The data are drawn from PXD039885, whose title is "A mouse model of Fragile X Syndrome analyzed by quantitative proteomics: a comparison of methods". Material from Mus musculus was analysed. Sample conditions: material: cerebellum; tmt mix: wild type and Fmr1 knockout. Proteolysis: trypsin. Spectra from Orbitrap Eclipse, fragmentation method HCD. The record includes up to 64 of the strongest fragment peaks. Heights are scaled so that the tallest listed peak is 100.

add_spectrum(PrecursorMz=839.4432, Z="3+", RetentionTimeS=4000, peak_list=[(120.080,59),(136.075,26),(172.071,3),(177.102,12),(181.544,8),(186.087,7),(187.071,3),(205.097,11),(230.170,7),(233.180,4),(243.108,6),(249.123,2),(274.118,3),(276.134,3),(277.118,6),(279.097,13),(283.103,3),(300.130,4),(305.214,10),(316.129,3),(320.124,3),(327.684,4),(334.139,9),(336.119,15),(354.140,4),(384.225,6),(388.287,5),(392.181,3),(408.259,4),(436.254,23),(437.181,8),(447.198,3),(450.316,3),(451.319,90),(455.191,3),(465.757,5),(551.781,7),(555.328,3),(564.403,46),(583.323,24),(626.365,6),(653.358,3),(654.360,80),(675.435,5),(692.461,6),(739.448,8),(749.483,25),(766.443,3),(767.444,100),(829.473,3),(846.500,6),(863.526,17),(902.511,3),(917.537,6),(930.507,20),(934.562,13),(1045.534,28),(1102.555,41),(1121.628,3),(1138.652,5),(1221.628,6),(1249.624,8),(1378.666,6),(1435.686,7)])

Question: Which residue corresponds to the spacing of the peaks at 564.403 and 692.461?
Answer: A residue mass of 128.059, that of glutamine (Q), matches the observed gap of 128.058.

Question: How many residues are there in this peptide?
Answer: The peptide has 17 residues.

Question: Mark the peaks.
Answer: 120.080 immonium F, 136.075 immonium Y, 172.071 NG internal, 177.102 GF-CO internal, 186.087 AN internal, 187.071 EG internal, 205.097 GF internal, 243.108 ANG internal, 249.123 FE-CO internal, 276.134 GFA internal, 277.118 FE internal, 279.097 YD internal, 300.130 NGQ internal, 305.214 tag ion, 316.129 GFE-H2O internal, 320.124 DGF internal, 334.139 GFE internal, 336.119 YDG internal, 392.181 IYD internal, 408.259 a1, 436.254 b1, 451.319 y1, 555.328 a2, 564.403 y2, 583.323 b2, 626.365 a3, 654.360 b3, 675.435 y3-NH3, 692.461 y3, 739.448 a4, 749.483 y4, 767.444 b4, 846.500 y5-NH3, 863.526 y5, 902.511 a5, 917.537 y6-NH3, 930.507 b5, 934.562 y6, 1045.534 b6, 1102.555 b7, 1121.628 y8-NH3, 1138.652 y8, 1221.628 a8, 1249.624 b8, 1378.666 b9, 1435.686 b10

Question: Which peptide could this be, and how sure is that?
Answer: {"[TMTpro]-MFAIYDGFEGFANGQIK[TMTpro]": "99%"}

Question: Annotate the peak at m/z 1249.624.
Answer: At m/z 1249.624 the ion is b8, which denotes the first 8 residues (MFAIYDGF), charge 1+.

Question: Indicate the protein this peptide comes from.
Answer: ATP-dependent 6-phosphofructokinase, platelet type (Pfkp, Q9WUA3), residues 442 to 458.

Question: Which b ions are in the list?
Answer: b1, b2, b3, b4, b5, b6, b7, b8, b9 and b10.

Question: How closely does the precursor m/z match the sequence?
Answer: We calculate m/z 839.4428, so the error is +0.4 ppm.